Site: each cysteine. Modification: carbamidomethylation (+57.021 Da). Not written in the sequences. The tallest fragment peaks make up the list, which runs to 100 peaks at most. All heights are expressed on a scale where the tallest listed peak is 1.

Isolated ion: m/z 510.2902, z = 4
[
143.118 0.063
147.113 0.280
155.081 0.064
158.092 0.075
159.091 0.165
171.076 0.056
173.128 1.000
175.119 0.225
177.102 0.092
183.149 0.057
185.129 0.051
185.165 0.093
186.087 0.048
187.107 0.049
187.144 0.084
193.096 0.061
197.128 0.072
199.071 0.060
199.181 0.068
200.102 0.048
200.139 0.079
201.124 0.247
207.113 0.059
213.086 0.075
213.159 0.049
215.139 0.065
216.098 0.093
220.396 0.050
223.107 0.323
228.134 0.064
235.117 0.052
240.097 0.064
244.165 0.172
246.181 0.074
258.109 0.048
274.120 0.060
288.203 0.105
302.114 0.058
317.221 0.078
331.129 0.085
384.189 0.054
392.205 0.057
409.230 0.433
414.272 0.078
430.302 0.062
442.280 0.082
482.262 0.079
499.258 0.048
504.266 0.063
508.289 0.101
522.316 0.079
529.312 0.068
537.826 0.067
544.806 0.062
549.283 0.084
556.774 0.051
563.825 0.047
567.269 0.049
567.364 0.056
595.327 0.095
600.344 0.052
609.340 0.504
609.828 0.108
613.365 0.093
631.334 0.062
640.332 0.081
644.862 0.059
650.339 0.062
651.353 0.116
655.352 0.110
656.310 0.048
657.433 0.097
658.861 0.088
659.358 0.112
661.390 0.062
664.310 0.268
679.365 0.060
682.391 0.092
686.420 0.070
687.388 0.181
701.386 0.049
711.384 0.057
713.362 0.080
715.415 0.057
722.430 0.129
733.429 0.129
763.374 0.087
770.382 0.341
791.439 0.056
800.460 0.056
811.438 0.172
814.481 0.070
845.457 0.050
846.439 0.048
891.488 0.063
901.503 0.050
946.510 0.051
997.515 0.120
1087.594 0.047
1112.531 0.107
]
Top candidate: KPIGSLHPGLGCVLSLPHR
Probability: 90%
Runners-up: none
Mods: only the fixed ones
Molecular formula: C91H152N28O23S
Calculated monoisotopic mass: 2037.1306 Da
Precursor error: +0.5 ppm
Share of listed intensity explained: 20%
Bond coverage: 7 of 18
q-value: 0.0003
Species: Homo sapiens
Precursor neutral mass: 2037.132 Da
Residues the ladder does not order: K1-H7, P8-G11, C12-V13, P17-H18
Identified fragments: 158.092 (y1-NH3), 175.119 (y1), 228.134 (internal GLG), 392.205 (y3-NH3), 409.230 (y3), 482.262 (y8-H2O(2+)), 522.316 (y4), 529.312 (b11(2+)), 609.340 (y5), 658.861 (b13(2+)), 659.358 (b13(2+)+i), 722.430 (y6), 733.429 (b7), 946.510 (y18-H2O(2+))
Looks chimeric with: SLTNDWEDHLAVK, 3+, precursor 509.92. Ions: 147.113 (y1), 201.124 (b2), 246.181 (y2), 317.221 (y3), 430.302 (y4), 567.364 (y5), 682.391 (y6), 997.515 (y8), 1112.531 (y9)

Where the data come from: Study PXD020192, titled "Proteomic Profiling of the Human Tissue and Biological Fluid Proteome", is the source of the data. The sample comes from Homo sapiens. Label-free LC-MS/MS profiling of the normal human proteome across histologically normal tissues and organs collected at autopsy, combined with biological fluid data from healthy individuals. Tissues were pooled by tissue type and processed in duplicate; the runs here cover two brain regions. Sample details: material: frontal cortex; clinical group: normal. Digestion was done with trypsin. Acquisition: HCD on Q Exactive HF.